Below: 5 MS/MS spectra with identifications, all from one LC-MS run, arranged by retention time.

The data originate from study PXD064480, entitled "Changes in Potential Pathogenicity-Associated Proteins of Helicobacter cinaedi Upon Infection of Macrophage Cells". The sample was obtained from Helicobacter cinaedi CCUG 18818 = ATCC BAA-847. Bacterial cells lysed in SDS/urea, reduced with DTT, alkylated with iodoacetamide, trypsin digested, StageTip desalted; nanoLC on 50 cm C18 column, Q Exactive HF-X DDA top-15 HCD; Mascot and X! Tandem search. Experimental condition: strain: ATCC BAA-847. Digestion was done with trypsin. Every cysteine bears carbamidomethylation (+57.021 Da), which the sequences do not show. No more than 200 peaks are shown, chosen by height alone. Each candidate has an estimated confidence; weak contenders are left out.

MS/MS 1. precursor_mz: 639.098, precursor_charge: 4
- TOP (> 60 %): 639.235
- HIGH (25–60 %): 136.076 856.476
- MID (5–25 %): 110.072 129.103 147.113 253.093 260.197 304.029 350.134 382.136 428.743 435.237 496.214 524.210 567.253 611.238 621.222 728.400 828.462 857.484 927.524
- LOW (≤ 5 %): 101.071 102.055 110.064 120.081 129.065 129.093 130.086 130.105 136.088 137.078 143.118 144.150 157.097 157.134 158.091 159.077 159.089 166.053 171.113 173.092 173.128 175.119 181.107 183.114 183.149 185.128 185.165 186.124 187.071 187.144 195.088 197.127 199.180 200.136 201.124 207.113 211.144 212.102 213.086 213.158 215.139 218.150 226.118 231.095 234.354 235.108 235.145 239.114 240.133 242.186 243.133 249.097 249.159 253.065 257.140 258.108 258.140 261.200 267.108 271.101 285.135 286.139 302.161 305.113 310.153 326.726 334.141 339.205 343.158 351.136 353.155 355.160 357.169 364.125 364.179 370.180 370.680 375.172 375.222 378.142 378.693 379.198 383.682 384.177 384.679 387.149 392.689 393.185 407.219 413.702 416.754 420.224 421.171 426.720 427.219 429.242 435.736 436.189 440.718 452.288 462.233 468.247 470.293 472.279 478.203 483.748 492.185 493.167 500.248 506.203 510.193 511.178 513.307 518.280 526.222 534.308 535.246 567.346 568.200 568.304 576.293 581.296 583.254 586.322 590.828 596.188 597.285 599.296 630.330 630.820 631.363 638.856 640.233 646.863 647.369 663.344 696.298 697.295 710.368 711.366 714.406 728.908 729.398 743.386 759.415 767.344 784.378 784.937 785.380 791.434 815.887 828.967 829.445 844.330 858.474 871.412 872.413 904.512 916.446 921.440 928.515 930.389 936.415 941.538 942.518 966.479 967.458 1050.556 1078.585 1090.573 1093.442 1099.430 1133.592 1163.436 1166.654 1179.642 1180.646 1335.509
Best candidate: HFKGENAISIYLTHNIKNPDIK via the M+1 peak
Probability correct: 99%
Monoisotopic mass: 2551.3547 Da | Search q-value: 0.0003
Fragment ions:
136.08 immonium Y
129.10 y1-H2O+
110.07 immonium H
260.20 y2+
147.11 y1+
828.46 y14++
728.40 y12++
384.18 b7-NH3++
784.38 b7+
472.28 y4+
285.14 b2+
828.97 y14++ isotope
120.08 immonium F
1078.59 y9+
130.09 y1-NH3+
392.69 b7++
599.30 b5+
941.54 y8+
137.08 immonium Y isotope
242.19 y2-H2O+
102.06 immonium E
1180.65 y10+ isotope
646.86 y11++
728.91 y12++ isotope
714.41 y6+
647.37 y11++ isotope
784.94 y13++
257.14 a2+
1179.64 y10+
785.38 b7+ isotope
568.30 y5-H2O+
767.34 b7-NH3+
630.82 b11++
462.23 internal FKGE
384.68 b7-NH3++ isotope
357.17 b6++
586.32 y5+
483.75 b9-H2O++
261.20 y2+ isotope
966.48 b9-H2O+
440.72 b8-NH3++
967.46 b9-NH3+
696.30 b6-NH3+
353.16 internal THN
383.68 b7-H2O++
375.22 y3+
130.11 y1-H2O+ isotope

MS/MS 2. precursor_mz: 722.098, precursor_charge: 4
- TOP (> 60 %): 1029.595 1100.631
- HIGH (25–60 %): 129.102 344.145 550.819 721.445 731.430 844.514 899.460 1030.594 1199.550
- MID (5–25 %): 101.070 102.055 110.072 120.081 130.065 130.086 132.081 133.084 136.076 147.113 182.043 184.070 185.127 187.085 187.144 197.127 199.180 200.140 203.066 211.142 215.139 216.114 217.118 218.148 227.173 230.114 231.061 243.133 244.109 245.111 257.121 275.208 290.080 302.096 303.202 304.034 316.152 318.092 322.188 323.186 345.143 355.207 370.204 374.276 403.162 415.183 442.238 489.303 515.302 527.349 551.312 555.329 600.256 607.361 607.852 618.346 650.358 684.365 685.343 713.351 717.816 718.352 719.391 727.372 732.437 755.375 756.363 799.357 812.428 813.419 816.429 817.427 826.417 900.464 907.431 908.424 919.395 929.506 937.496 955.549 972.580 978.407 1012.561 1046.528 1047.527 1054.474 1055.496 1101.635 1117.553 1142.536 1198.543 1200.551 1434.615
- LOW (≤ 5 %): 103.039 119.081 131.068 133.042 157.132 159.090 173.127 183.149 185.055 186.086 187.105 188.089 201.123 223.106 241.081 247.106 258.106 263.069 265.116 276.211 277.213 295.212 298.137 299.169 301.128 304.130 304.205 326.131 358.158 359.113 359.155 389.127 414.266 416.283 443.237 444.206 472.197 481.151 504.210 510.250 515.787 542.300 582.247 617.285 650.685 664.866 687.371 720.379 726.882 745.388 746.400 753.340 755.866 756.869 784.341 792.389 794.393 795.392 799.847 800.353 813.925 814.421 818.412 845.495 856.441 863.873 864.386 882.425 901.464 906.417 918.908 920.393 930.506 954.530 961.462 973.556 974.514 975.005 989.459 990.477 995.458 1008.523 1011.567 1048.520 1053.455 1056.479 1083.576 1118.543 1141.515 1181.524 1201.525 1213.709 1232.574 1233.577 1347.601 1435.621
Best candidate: AKLTLCEITQEYSDDAFSQEISHAK via the M+1 peak
Probability correct: 99%
Monoisotopic mass: 2883.3597 Da | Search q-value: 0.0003
Fragment ions:
129.10 y1-H2O+
899.46 y8+
136.08 immonium Y
147.11 y1+
120.08 immonium F
816.43 b7+
1046.53 y9+
442.24 y4+
900.46 y8+ isotope
684.37 y6+
1047.53 y9+ isotope
929.51 b8+
355.21 y3+
110.07 immonium H
200.14 b2+
812.43 y7+
1012.56 b9-H2O+
555.33 y5+
318.09 internal SDD
130.09 y1-NH3+
1117.55 y10+
403.16 internal LCE
817.43 b7+ isotope
717.82 y13++
919.40 y16-NH3++
799.36 y14++
218.15 y2+
101.07 immonium Q
527.35 b5+
102.06 immonium E
302.10 internal DDA
901.46 y8+ 2nd isotope
515.79 b9++
687.37 b6+
504.21 internal TLCE
133.04 immonium C(cam)
1232.57 y11+
1347.60 y12+
1233.58 y11+ isotope
443.24 y4+ isotope
414.27 b4+
295.21 b3-H2O+
389.13 internal SDDA
359.16 internal TQE
930.51 b8+ isotope
795.39 y7-NH3+
918.91 y16-H2O++
201.12 y2-NH3+
863.87 y15++
882.43 y8-NH3+

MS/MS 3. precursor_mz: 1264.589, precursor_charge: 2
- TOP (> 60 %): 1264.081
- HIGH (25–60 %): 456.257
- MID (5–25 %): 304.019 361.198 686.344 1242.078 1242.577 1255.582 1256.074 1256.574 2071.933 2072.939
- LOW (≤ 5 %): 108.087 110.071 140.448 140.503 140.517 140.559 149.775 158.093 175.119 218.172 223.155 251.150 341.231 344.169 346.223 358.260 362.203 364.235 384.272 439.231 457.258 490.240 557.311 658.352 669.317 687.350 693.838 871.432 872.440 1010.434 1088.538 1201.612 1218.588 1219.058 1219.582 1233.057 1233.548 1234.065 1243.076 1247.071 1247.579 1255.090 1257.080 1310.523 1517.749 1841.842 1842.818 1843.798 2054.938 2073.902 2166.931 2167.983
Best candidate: RAIDTEGPTFINAMSACTTEWR via the M+1 peak
Probability correct: 90%
Monoisotopic mass: 2526.1631 Da | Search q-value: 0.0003
Fragment ions:
456.26 b4+
1255.58 precursor-NH3++
1256.07 precursor-NH3++ isotope
1256.57 precursor-NH3++ 2nd isotope
361.20 y2+
2072.94 y18+ isotope
2071.93 y18+
686.34 b6+
457.26 b4+ isotope
1255.09 precursor-H2O++
175.12 y1+
1841.84 y16+
362.20 y2+ isotope
439.23 b4-NH3+
658.35 a6+
341.23 b3+
1201.61 b11+
557.31 b5+
687.35 b6+ isotope
1517.75 b14+
1257.08 precursor-NH3++ 3rd isotope
344.17 y2-NH3+
1010.43 y8+
669.32 b6-NH3+
1088.54 b10+
490.24 y3+
158.09 y1-NH3+

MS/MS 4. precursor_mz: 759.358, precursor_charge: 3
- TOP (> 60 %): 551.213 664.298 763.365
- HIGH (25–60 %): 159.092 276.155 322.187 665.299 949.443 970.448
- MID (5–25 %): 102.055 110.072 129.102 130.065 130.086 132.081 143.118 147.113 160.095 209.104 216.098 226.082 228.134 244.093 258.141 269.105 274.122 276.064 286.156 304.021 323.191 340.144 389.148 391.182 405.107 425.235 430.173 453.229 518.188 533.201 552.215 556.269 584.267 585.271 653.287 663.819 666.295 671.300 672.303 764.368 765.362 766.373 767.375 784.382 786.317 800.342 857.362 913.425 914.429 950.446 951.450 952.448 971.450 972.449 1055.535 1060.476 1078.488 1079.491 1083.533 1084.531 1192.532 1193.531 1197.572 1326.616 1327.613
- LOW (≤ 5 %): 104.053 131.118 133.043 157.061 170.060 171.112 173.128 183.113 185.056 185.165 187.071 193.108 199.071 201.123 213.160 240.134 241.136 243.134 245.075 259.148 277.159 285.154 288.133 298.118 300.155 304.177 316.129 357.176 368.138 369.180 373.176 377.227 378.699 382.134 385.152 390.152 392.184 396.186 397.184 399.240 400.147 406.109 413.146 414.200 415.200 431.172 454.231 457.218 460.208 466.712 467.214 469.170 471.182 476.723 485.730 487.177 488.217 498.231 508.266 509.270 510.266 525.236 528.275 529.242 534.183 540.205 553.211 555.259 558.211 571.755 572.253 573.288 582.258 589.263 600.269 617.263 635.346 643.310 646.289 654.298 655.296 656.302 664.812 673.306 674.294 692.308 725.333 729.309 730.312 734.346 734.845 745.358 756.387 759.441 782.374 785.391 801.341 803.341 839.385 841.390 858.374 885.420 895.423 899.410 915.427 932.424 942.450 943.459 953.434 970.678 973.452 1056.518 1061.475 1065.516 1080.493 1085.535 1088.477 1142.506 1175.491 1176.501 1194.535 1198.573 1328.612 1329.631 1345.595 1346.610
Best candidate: IAHMMSLEGLNEWVLCDEK via the M+1 peak
Probability correct: 99%
Monoisotopic mass: 2274.0483 Da | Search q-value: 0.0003
Fragment ions:
664.30 y5+
763.37 y6+
551.21 y4+
159.09 immonium W
970.45 b9+
949.44 y7+
322.19 b3+
665.30 y5+ isotope
276.16 y2+
971.45 b9+ isotope
764.37 y6+ isotope
391.18 y3+
671.30 b6+
950.45 y7+ isotope
453.23 b4+
913.43 b8+
584.27 b5+
766.37 b7-H2O+
244.09 internal NE
653.29 b6-H2O+
1192.53 y9+
110.07 immonium H
1083.53 b10+
784.38 b7+
1326.62 b12+
1078.49 y8+
552.22 y4+ isotope
226.08 internal NE-H2O
405.11 internal CDE
276.06 internal CD
430.17 internal NEW
389.15 internal LCD
972.45 b9+ 2nd isotope
143.12 internal GL-CO
147.11 y1+
129.10 y1-H2O+
1327.61 b12+ isotope
1193.53 y9+ isotope
914.43 b8+ isotope
102.06 immonium E
672.30 b6+ isotope
216.10 internal NE-CO
269.11 internal HM
1084.53 b10+ isotope
286.16 internal WV
274.12 internal LC
340.14 internal AHM
518.19 internal LCDE
1079.49 y8+ isotope
952.45 y7+ 3rd isotope
951.45 y7+ 2nd isotope
1197.57 b11+
533.20 y4-H2O+
585.27 b5+ isotope
767.38 b7-H2O+ isotope
425.24 a4+
228.13 internal LN
160.10 immonium W isotope
130.09 y1-NH3+
663.82 b12++
1055.54 a10+
1060.48 y8-H2O+
209.10 internal AH
323.19 b3+ isotope
285.15 internal GLN
171.11 internal GL
173.13 internal SL-CO
397.18 internal EWV-H2O
471.18 internal AHMM
785.39 b7+ isotope
529.24 internal NEWV
643.31 a6+
646.29 y5-H2O+
414.20 internal EGLN
187.07 internal EG
1328.61 b12+ 2nd isotope
534.18 y4-NH3+
201.12 internal SL
485.73 b9++
415.20 internal EWV
316.13 internal EW
756.39 a7+
277.16 y2+ isotope
1194.54 y9+ 2nd isotope
673.31 b6+ 2nd isotope
392.18 y3+ isotope
298.12 internal EW-H2O
1085.54 b10+ 2nd isotope
133.04 immonium C(cam)
185.17 internal VL-CO
488.22 internal VLCD
942.45 a9+
454.23 b4+ isotope
400.15 internal HMM
1061.48 y8-H2O+ isotope
1065.52 b10-H2O+
1198.57 b11+ isotope
915.43 b8+ 2nd isotope
399.24 internal WVL
304.18 b3-H2O+
745.36 y6-H2O+
213.16 internal VL
288.13 internal EW-CO
300.16 internal LEG
466.71 y7-NH3++
431.17 internal NEW isotope
104.05 immonium M
357.18 internal LNE
895.42 b8-H2O+
1080.49 y8+ 2nd isotope
487.18 internal HMMS
932.42 y7-NH3+
476.72 b9-H2O++
467.21 y7-NH3++ isotope
457.22 b8++
406.11 internal CDE isotope
245.08 internal DE
973.45 b9+ 3rd isotope
390.15 internal LCD isotope
183.11 internal SL-H2O
243.13 internal LE
943.46 a9+ isotope

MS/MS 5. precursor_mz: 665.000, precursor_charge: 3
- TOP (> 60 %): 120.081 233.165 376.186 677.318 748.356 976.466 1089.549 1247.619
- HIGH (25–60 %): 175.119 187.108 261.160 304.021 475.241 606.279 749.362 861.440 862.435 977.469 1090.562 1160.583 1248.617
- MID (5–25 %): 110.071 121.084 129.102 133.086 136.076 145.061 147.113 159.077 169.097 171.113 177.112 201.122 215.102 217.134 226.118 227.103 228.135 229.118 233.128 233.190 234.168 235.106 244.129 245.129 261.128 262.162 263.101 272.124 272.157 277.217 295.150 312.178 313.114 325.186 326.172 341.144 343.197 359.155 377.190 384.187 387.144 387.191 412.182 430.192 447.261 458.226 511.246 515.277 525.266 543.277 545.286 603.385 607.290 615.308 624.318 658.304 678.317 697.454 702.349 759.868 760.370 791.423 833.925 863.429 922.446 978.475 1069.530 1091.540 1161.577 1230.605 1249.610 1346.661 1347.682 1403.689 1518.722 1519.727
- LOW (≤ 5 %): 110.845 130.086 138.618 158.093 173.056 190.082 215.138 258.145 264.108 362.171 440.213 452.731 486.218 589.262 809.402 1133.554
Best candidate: IFDVN[Deamidated]GVSALDLAAMYHR
Probability correct: 99%
Monoisotopic mass: 1991.9775 Da | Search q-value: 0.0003
Fragment ions:
233.17 a2+
976.47 y8+
120.08 immonium F
748.36 y6+
1247.62 y11+
677.32 y5+
376.19 b3+
1089.55 y9+
861.44 y7+
977.47 y8+ isotope
1248.62 y11+ isotope
1160.58 y10+
475.24 y3+
187.11 internal VS
175.12 y1+
606.28 y4+
261.16 b2+
749.36 y6+ isotope
1090.56 y9+ isotope
545.29 y9++
263.10 internal FD
136.08 immonium Y
678.32 y5+ isotope
1161.58 y10+ isotope
272.12 internal VN[Deamidated]G
244.13 internal GVS
215.10 internal DV
312.18 y2+
1249.61 y11+ 2nd isotope
759.87 y14++
624.32 y11++
234.17 a2+ isotope
359.16 internal N[Deamidated]GVS
377.19 b3+ isotope
978.48 y8+ 2nd isotope
110.07 immonium H
226.12 internal GVS-H2O
262.16 b2+ isotope
760.37 y14++ isotope
1403.69 y13+
201.12 internal LD-CO
121.08 immonium F isotope
159.08 internal SA
1230.61 y11-NH3+
145.06 internal N[Deamidated]G-CO
229.12 internal LD
702.35 y13++
615.31 y11-H2O++
295.15 y2-NH3+
169.10 internal VS-H2O
235.11 internal FD-CO
173.06 internal N[Deamidated]G
809.40 y15++
264.11 internal FD isotope
589.26 y4-NH3+
258.15 internal VSA
362.17 internal FDV
158.09 y1-NH3+